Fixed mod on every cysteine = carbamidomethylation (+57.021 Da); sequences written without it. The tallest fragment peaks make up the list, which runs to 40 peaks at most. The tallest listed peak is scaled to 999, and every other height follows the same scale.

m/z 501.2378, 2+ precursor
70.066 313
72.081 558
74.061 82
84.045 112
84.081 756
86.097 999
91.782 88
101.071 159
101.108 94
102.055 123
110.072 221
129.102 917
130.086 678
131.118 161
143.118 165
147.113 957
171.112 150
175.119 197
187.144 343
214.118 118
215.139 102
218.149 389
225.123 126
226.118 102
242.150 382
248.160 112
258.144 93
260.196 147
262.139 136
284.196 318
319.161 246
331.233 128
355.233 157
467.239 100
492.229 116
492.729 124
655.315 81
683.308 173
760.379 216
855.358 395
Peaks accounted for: 147.113 [y1], 262.139 [y2], 319.161 [y3], 467.239 [b3], 683.308 [b5], 855.358 [b7], 129.102 [y1-H2O], 130.086 [y1-NH3], 655.315 [a5], 492.229 [precursor-H2O++], 84.045 [imm. E-H2O], 84.081 [imm. K-NH3], 101.108 [imm. K], 102.055 [imm. E], 492.729 [precursor-H2O++ M+1]
Rank 1: RYFSEGDK (confidence 0.99)
Mods: none
Chemical formula: C44H64N12O15
Calculated monoisotopic mass: 1000.4614 Da
Precursor error: -0.4 ppm
Explained intensity: 46%
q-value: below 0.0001
Protein: Inosine-5'-monophosphate dehydrogenase 1 (Impdh1, P50096)
Protein's organism: Mus musculus
Measured neutral mass: 1000.461 Da
Stretches of unproven order: R1-F3, S4-E5

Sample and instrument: Origin (species): Mus musculus. Experimental condition: material: retina; genotype: wild type; health: healthy; time: postnatal day 38; setting: dark rearing to postnatal day 28, then cyclic light rearing for 9 days; sex: male. The proteins underwent trypsin digestion. Precursors were fragmented using HCD; instrument: Q Exactive.